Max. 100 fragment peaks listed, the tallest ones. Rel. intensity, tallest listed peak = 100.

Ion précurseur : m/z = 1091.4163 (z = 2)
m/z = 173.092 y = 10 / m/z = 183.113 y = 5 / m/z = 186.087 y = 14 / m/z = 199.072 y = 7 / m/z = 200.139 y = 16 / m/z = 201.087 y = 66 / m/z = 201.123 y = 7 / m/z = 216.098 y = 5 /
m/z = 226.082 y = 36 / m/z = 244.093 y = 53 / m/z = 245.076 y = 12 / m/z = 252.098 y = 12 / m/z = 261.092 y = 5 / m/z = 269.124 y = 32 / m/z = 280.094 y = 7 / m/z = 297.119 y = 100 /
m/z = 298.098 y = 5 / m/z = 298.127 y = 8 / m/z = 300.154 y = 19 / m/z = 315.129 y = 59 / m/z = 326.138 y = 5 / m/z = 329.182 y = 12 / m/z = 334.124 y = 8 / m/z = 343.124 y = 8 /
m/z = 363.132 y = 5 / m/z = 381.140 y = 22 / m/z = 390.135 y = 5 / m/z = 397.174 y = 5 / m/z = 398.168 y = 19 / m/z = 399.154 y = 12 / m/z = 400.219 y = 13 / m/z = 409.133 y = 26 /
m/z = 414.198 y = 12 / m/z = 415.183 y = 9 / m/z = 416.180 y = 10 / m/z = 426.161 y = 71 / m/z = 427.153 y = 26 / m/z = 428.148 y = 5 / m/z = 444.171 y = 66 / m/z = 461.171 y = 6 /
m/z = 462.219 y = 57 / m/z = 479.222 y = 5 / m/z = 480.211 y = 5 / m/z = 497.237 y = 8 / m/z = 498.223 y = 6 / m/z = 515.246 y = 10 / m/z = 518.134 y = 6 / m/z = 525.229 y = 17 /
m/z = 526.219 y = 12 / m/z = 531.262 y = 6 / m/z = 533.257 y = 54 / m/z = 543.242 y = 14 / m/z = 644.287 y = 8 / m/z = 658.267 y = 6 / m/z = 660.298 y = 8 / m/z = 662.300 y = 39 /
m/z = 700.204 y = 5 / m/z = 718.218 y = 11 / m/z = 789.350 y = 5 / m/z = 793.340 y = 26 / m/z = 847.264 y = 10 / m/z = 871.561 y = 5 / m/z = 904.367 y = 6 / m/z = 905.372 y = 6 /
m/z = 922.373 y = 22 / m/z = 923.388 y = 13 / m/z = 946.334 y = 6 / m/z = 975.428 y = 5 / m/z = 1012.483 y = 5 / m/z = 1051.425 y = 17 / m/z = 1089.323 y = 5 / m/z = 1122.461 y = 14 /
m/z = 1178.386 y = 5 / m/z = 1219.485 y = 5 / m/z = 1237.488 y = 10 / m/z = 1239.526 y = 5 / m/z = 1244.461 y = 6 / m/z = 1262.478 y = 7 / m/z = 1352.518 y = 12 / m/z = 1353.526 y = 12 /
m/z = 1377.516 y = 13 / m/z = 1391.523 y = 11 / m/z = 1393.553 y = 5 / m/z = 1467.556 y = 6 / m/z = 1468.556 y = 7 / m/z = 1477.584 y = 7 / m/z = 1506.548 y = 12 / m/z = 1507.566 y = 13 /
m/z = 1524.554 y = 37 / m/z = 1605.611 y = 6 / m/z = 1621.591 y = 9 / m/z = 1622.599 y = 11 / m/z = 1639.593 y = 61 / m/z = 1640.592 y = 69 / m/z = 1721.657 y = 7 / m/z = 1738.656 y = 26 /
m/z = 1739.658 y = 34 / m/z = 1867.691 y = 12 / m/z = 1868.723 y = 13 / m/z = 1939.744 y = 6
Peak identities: {"y3 +AED": 334.124, "y4 +K": 462.219, "y5 +A": 533.257, "y6 +E": 662.300, "y7 +M": 793.340, "y8 +E": 922.373, "y9 +E": 1051.425, "y10 +A": 1122.461, "y11 +D": 1237.488, "y12 +D": 1352.518, "y14 +GD": 1524.554, "y15 +D": 1639.593, "y16 +V": 1738.656, "y17 +E": 1867.691, "b2 +EN": 244.093, "b3 +A": 315.129, "b4 +E": 444.171, "b5 +V": 543.242, "b6 +D": 658.267, "y2-H2O": 245.076, "y5-H2O": 515.246, "y6-H2O": 644.287, "y8-H2O": 904.367, "y11-H2O": 1219.485, "y14-H2O": 1506.548, "y15-H2O": 1621.591, "b2-H2O": 226.082, "b3-H2O": 297.119, "b4-H2O": 426.161, "b5-H2O": 525.229, "b5-NH3": 526.219, "a2": 216.098, "a4": 416.180, "internal AE-CO": 173.092, "internal NA": 186.087, "internal AK": 200.139, "internal AE": 201.087, "internal EM": 261.092, "internal AEV": 300.154, "internal EAK": 329.182, "internal EEM": 390.135, "internal EAKA": 400.219, "internal NAEV": 414.198, "internal AEVD": 415.183, "internal AEEM": 461.171, "y8-H2O 13C": 905.372, "y12 13C": 1353.526, "y15-H2O 13C": 1622.599, "y15 13C": 1640.592, "y16 13C": 1739.658}
Call: ENAEVDGDDDAEEMEAKAED (prob. 0.99)
PTMs: none; Calculated mass: 2180.8175 Da; Mass error: +0.2 ppm; Share of listed intensity explained: 73%; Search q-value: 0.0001; Residues whose order the peaks leave open: E1-N2, G7-D8, A18-D20

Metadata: The study covers Homo sapiens and Mus musculus. The protease here was trypsin. Instrument used: Q Exactive.